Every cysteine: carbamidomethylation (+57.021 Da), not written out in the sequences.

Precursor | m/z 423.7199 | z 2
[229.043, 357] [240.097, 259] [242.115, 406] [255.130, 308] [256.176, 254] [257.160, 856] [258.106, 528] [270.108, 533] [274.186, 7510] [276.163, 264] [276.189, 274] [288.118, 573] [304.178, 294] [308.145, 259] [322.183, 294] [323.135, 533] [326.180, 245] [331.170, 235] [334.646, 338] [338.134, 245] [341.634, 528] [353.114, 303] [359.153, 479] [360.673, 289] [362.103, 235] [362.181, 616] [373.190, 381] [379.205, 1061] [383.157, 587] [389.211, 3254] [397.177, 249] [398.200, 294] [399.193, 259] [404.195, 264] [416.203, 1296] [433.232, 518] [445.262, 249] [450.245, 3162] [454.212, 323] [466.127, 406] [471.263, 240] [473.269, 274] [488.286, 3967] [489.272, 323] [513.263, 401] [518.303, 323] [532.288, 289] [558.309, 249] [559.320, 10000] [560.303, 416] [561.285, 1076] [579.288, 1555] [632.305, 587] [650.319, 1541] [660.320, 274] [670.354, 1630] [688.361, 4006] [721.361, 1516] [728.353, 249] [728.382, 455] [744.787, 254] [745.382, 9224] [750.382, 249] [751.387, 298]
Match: TGEAVDVR (secure)
Modifications: none
Formula: C34H59N11O14
Calculated monoisotopic mass: 845.4243 Da
Error: +1.1 ppm
Bond coverage: 6 of 7
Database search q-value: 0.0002
Source protein: Integration host factor subunit beta (ihfB, B8H6A5)
Position in protein: 66-73
Measured neutral mass: 845.425 Da
Peak identities: {"240.097": "internal-GEA-H2O", "256.176": "y2-H2O", "257.160": "y2-NH3", "258.106": "internal-GEA", "270.108": "b3-H2O", "274.186": "y2", "288.118": "b3", "359.153": "b4", "373.190": "y7^2+", "389.211": "y3", "471.263": "y4-NH3", "488.286": "y4", "559.320": "y5", "670.354": "y6-H2O", "688.361": "y6", "728.353": "y7-NH3", "745.382": "y7"}

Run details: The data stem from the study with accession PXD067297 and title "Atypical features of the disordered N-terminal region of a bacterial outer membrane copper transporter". Sample from Caulobacter vibrioides NA1000. Sample conditions: strain: NA1000; medium: PYE. The digestion used trypsin. Instrument = timsTOF Pro.